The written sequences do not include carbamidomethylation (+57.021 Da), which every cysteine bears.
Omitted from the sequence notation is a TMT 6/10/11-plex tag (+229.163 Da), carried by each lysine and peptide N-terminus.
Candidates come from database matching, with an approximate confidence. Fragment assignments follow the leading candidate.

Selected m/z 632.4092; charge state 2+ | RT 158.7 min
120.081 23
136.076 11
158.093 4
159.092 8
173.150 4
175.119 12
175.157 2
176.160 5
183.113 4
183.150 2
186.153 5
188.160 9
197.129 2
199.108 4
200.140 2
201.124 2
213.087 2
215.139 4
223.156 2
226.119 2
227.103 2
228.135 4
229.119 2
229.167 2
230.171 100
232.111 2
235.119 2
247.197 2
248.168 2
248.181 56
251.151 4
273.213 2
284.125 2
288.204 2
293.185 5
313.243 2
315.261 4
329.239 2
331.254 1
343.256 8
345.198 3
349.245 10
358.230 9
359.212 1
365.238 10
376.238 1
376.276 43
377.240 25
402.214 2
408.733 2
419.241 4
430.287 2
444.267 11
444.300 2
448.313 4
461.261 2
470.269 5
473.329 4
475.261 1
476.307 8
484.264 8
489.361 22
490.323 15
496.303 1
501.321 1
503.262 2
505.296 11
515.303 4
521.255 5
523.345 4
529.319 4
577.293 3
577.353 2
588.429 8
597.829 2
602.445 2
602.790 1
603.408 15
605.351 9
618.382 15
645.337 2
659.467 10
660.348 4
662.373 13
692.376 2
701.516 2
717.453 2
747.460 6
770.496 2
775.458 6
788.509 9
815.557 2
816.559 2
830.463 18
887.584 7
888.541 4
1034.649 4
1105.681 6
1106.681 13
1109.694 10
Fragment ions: imm(F) 120.081; intact tag 230.171; a_1 349.245; y_1 376.276; b_1 377.240; a_2 448.313; b_2 476.307; y_2 489.361; a_3 577.353; y_3 602.445; b_3 605.351; y_4 659.467; b_4 662.373; a_5 747.460; y_5-H2O 770.496; b_5 775.458; y_5 788.509; y_6 887.584; b_6 888.541
Hits:
- FVEGLLK | 99%
Formula: C55[13C]8H104N10[15N]2O14
Monoisotopic mass: 1262.8004 Da
Error: +2.7 ppm
Explained intensity: 42%
Bonds covered: 6 of 6
Order not fixed by the main ion series: none

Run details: Sample: Homo sapiens. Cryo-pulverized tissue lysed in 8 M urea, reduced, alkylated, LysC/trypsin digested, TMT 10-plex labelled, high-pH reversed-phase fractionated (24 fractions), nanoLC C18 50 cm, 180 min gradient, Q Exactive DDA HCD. Experimental condition: material: lung tissue; clinical group: never-smoker lung adenocarcinoma without EGFR or ALK alteration; extract: tryptic peptides, high-pH reversed-phase fraction, global proteome; fraction: 20. Proteins were digested with trypsin. Spectra from Q Exactive, fragmentation method HCD.